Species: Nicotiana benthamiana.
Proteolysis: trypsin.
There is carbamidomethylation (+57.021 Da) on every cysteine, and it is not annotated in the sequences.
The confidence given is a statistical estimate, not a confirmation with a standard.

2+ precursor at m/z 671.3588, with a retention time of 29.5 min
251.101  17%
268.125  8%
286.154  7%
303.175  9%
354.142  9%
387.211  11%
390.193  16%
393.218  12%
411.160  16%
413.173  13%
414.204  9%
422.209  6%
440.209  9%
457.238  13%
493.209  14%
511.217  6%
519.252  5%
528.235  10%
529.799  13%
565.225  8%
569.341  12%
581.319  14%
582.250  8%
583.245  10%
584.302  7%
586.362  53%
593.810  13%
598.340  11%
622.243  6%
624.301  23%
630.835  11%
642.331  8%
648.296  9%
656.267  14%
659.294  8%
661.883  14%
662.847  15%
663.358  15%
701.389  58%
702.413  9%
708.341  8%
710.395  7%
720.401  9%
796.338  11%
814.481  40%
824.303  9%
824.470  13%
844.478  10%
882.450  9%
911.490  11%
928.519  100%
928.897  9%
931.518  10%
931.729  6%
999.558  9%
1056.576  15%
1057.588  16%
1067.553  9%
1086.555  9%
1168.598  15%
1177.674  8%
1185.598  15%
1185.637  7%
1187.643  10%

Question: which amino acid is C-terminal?
R, that is, arginine.

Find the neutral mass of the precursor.
Using (m/z − 1.00728) × 2, the mass is 1340.703 Da.

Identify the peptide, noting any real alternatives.
GVEGANLDGLLQR (99%)

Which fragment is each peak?
928.519: y8, 701.389: y6, 586.362: y5, 814.481: y7, 624.301: b7-NH3, 1057.588: y10 isotope, 1168.598: y11-NH3, 662.847: p-NH3++, 1056.576: y10, 569.341: y5-NH3, 796.338: b9-NH3, 911.490: y8-NH3, 528.235: b6, 414.204: b5, 303.175: y2, 999.558: y9, 268.125: b3-H2O, 1185.637: y11, 286.154: y2-NH3, 584.302: y11-H2O++, 511.217: b6-NH3

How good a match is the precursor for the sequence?
The calculated value is m/z 671.3597, and the resulting error is -1.3 ppm.

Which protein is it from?
Regulator of nonsense transcripts UPF2 (LOC104227740, A0A1U7WUH4, Nicotiana sylvestris), residues 470 to 482; it is shared, with other genes numbering 1.

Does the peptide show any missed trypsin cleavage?
Missed sites: 0.